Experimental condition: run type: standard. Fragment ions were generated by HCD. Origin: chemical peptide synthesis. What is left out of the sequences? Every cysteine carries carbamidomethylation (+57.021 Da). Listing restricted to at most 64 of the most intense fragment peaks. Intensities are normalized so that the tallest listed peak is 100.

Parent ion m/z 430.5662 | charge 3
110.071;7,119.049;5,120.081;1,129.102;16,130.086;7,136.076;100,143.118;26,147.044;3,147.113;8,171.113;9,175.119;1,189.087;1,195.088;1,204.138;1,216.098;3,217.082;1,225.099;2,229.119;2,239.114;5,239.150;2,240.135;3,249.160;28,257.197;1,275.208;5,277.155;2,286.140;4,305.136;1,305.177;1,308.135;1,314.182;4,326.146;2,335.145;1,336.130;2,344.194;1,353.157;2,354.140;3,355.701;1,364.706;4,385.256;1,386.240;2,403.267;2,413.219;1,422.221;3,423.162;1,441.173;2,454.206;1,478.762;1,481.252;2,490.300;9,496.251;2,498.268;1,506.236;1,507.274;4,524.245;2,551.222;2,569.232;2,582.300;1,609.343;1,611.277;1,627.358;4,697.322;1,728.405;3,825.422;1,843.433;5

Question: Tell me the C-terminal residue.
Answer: Lysine (K).

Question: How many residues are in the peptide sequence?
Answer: Residue count: 11.

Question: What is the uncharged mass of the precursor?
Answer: Subtract 1.00728 from the m/z and multiply the result by 3: 1288.677 Da.

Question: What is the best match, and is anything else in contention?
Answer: {"YLGLDTHSQKK": 0.99}

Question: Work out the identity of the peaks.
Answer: 147.113 [y1], 275.208 [y2], 403.267 [y3], 490.300 [y4], 627.358 [y5], 314.182 [y5(2+)], 728.405 [y6], 364.706 [y6(2+)], 843.433 [y7], 422.221 [y7(2+)], 478.762 [y8(2+)], 507.274 [y9(2+)], 277.155 [b2], 129.102 [y1-H2O], 130.086 [y1-NH3], 257.197 [y2-H2O], 385.256 [y3-H2O], 386.240 [y3-NH3], 609.343 [y5-H2O], 305.177 [y5-H2O(2+)], 355.701 [y6-H2O(2+)], 825.422 [y7-H2O], 413.219 [y7-H2O(2+)], 498.268 [y9-H2O(2+)], 249.160 [a2], 143.118 [int(LG-CO)], 171.113 [int(LG)], 189.087 [int(DT-CO)], 216.098 [int(SQ)], 217.082 [int(DT)], 225.099 [int(HS)], 229.119 [int(LD)], 239.114 [int(TH)], 286.140 [int(GLD)], 308.135 [int(THS-H2O)], 326.146 [int(THS)], 335.145 [int(HSQ-H2O)], 336.130 [int(DTH-H2O)], 344.194 [int(SQK)], 353.157 [int(HSQ)], 354.140 [int(DTH)], 441.173 [int(DTHS)], 454.206 [int(THSQ)], 481.252 [int(HSQK)], 110.071 [imm. H], 136.076 [imm. Y]

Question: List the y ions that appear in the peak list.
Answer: y1, y2, y3, y4, y5, y6, y7, y8 and y9.

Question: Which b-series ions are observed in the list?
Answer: b2.

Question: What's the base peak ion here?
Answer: The peak at m/z 136.076 is imm. Y: the immonium ion of tyrosine.

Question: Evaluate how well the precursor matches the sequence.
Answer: We calculate m/z 430.5665, so the error is -0.6 ppm.